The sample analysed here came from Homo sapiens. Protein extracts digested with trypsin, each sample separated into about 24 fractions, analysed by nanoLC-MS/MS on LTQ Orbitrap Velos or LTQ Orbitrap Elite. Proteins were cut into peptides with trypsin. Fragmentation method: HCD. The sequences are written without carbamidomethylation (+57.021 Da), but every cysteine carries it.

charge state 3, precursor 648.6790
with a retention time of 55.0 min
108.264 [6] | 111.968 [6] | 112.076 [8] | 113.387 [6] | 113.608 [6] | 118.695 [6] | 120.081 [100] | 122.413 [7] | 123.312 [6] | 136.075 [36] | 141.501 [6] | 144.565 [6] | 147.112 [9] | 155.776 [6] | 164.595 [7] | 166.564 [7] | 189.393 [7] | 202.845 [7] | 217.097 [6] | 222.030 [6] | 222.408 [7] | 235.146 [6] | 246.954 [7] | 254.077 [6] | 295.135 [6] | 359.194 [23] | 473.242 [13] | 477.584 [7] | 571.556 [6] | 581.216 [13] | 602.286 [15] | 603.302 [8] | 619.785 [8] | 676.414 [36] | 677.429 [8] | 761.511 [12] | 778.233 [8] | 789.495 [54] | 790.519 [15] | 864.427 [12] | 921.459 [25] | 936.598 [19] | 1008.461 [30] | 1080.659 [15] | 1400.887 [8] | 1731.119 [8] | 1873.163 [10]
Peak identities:
| m/z | ion |
|---|---|
| 112.076 | a1 |
| 120.081 | imm. F |
| 136.075 | imm. Y |
| 147.112 | y1 |
| 235.146 | b2-H2O |
| 359.194 | y3 |
| 473.242 | y4 |
| 602.286 | y5 |
| 676.414 | b6 |
| 789.495 | b7 |
| 864.427 | y7 |
| 1008.461 | y9 |
Call: [Acetyl]-PIRPIGIFSGYVENPDK
Estimated confidence: 0.99
Modified residues: acetylation on the N-terminus
Calculated monoisotopic mass: 1943.0153 Da
Cleavages seen: 8 of 16
Species: Homo sapiens
Neutral mass: 1943.015 Da